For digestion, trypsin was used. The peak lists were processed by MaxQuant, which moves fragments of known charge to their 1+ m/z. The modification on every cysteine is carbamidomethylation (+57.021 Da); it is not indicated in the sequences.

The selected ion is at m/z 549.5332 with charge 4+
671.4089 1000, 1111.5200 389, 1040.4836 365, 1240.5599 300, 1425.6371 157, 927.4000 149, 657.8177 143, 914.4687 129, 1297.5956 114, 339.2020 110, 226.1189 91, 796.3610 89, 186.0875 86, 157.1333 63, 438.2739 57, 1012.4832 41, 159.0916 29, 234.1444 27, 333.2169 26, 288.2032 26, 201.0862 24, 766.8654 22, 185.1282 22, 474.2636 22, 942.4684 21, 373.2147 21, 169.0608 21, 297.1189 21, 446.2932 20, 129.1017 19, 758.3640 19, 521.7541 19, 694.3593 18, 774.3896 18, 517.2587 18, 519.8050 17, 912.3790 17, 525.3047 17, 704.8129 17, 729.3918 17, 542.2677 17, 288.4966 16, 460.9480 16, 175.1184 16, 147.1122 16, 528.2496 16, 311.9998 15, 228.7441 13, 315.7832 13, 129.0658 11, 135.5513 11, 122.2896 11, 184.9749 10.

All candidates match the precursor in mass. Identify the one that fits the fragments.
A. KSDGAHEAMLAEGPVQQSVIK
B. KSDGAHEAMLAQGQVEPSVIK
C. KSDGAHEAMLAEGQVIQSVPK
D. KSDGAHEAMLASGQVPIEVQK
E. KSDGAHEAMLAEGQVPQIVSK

E - KSDGAHEAMLAEGQVPQIVSK. b and y ions that find a matching peak: 8 for A, 6 for B, 9 for C, 5 for D and 12 for E.

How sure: 99%
Peaks accounted for: y1 147.1122, y2 234.1444, y3 333.2169, y4 446.2932, y6 671.4089, b8 796.3610, b9 927.4000, b10 1040.4836, b11 1111.5200, b12 1240.5599, b13 1297.5956, b14 1425.6371, y1-H2O 129.1017, b14-NH3++ 704.8129, a10 1012.4832, internal-GA 129.0658, internal-LA-CO 157.1333, internal-LA 185.1282, internal-GQ 186.0875, internal-EA 201.0862, internal-PQ 226.1189, internal-PQI 339.2020, internal-VPQI 438.2739, internal-PQIVS 525.3047